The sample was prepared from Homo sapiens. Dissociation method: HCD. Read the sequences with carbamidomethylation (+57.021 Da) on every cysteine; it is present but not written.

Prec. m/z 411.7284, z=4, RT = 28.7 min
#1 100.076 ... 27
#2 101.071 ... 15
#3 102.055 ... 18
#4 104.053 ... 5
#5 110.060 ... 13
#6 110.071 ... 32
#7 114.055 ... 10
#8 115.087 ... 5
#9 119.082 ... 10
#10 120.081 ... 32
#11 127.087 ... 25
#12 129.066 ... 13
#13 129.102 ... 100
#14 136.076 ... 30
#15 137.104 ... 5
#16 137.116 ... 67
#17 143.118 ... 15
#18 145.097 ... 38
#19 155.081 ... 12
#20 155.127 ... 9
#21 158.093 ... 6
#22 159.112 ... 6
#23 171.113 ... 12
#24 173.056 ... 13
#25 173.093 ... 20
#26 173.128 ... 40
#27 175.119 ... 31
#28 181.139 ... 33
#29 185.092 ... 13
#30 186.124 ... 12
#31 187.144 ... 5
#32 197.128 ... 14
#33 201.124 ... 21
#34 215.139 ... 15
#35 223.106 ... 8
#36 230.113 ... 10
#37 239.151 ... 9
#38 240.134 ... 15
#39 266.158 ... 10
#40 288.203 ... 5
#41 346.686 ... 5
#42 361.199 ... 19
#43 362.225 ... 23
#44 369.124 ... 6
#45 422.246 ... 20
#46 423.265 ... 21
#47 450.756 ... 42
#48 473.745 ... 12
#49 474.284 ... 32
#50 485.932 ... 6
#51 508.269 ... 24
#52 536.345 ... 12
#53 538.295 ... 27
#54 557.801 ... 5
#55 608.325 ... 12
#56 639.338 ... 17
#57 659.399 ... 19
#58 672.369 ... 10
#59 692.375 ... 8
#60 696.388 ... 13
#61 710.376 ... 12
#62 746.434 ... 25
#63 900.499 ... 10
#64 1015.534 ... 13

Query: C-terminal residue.
R, that is, arginine.

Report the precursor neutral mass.
M = (m/z − 1.00728) × 4 = 1642.884 Da.

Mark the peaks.
175.12: y1 +R
361.20: y2 +W
474.28: y3 +L
659.40: y5 +GK
746.43: y6 +S
422.25: y7++ +P
900.50: y8 +G
450.76: y8++
1015.53: y9 +D
508.27: y9++
557.80: y10++ +V
608.33: y11++ +T
672.37: y12++ +K
173.09: b2 +AT
158.09: y1-NH3
155.08: b2-H2O
145.10: a2
101.07: imm(Q)

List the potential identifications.
ATQKTVDGPSGKLWR
Certainty: 99%